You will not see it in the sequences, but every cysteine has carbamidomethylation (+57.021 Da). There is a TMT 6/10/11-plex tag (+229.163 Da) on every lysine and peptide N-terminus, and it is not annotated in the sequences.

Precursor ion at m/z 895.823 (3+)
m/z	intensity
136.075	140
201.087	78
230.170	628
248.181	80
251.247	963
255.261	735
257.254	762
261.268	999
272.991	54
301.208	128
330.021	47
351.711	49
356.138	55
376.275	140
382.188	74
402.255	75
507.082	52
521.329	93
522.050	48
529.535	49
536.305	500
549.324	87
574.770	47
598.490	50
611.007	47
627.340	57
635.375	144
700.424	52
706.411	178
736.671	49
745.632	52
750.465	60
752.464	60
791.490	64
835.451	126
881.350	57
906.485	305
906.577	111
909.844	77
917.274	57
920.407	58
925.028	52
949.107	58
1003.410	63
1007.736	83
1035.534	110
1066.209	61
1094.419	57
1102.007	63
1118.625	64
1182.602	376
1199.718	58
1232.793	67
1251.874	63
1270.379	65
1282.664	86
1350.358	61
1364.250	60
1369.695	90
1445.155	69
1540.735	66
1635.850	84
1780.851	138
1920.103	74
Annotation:
376.275 → y1
536.305 → y2
635.375 → y3
706.411 → y4
835.451 → y5
906.485 → y6
1035.534 → y7
1182.602 → y8
301.208 → b1
402.255 → b2
549.324 → b3
906.577 → b4
521.329 → a3
230.170 → cleaved tag
Putative IDs:
  ATFKPENASVFEAEAVCK: 99%
Modifications: only the fixed ones | Elemental formula: C112[13C]12H196N25[15N]3O35S | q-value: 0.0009 | Precursor neutral mass: 2684.447 Da

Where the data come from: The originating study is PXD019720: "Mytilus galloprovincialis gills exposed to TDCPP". This sample is of Mytilus galloprovincialis origin. Recorded for this sample: run type: fraction series; material: gills; mixed conditions: control, solvent control (acetone) and TDCPP 10 µg/L at 7 and 28 days; extract: high pH reversed-phase peptide fraction; fraction: fraction 5. The digest was prepared with trypsin. Tandem mass spectra were obtained on LTQ Orbitrap Elite.